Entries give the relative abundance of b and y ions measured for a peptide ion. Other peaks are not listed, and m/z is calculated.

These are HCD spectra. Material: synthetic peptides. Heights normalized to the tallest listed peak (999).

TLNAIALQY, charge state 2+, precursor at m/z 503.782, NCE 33
182.081	999	y1
215.139	112	b2
310.140	37	y2
329.182	43	b3
400.219	96	b4
513.303	29	b5
584.340	163	b6
697.424	66	b7

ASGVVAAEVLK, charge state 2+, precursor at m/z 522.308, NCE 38
147.113	232	y1
159.076	278	b2
216.098	239	b3
260.197	408	y2
315.166	254	b4
359.265	289	y3
365.229	28	y7^2
414.235	44	b5
443.274	17	y9^2
485.272	38	b6
488.308	149	y4
559.345	354	y5
630.382	888	y6
729.451	999	y7
828.519	48	y8
885.540	180	y9
972.572	40	y10

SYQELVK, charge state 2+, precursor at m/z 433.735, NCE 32
147.113	520	y1
246.181	369	y2
251.103	182	b2
308.687	8	y5^2
359.265	306	y3
379.161	51	b3
390.219	52	y6^2
488.308	343	y4
508.204	60	b4
616.366	999	y5
621.288	11	b5
779.430	153	y6

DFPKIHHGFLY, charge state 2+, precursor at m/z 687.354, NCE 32
182.081	211	y1
263.103	175	b2
295.165	287	y2
360.155	20	b3
438.230	48	b7^2
442.234	9	y3
466.741	276	b8^2
488.250	29	b4
499.255	20	y4
507.780	42	y8^2
540.275	375	b9^2
556.306	999	y9^2
596.817	157	b10^2
601.334	90	b5
629.840	187	y10^2
636.314	368	y5
738.393	134	b6
773.373	192	y6
875.452	75	b7
886.457	180	y7
932.474	36	b8
1014.552	146	y8
1079.542	63	b9
1111.605	379	y9
1192.626	16	b10